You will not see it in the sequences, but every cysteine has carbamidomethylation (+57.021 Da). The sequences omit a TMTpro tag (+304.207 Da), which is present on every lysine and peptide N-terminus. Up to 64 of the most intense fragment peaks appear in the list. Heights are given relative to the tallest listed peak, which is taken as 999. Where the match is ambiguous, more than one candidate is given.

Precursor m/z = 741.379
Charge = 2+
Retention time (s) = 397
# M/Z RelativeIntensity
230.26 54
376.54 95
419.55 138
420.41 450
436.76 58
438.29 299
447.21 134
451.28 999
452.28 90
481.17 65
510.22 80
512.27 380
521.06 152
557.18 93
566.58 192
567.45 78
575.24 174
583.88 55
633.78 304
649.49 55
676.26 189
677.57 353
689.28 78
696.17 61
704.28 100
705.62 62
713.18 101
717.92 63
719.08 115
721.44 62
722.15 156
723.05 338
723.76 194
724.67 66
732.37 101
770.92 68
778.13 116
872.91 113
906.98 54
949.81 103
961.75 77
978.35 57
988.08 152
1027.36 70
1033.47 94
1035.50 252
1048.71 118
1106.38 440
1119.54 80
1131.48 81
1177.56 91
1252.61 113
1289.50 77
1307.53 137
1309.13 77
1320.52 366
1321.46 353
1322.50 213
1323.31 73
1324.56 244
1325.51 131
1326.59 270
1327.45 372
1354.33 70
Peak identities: y(5) (521.06); y(10) (978.35); y(11) (1035.50); y(12) (1106.38); b(2) (447.21); b(4) (575.24); b(5) (704.28); b(12) (1307.53); b(4)-18 (557.18); b(10)-18 (1131.48); b(12)-18 (1289.50); a(5) (676.26); prec-18(2+) (732.37)
Putative peptide: AAGAEGAESTASR [99%]
Theoretical neutral mass: 1480.7442 Da
Matched intensity: 19%
Bond coverage: 7 of 12
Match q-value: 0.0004
Protein: Isoform 2 of NHS-like protein 3 (Nhsl3, A2A7S8-2)
Stretches of unproven order: G6-E8, S9-S12

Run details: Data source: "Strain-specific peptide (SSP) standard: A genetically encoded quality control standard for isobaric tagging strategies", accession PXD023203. organism=Mus musculus. The sample: material: liver; mixed channels: liver from 8 mouse strains (129S1/SvImJ, A/J, C57BL/6J, CAST/EiJ, NOD/ShiLtJ, NZO/HlLtJ, PWK/PhJ, WSB/EiJ). The protein sample was treated with trypsin for digestion. Fragmentation: CID; instrument: Orbitrap Eclipse. Fragment masses are of low resolution, good to about 0.5 m/z.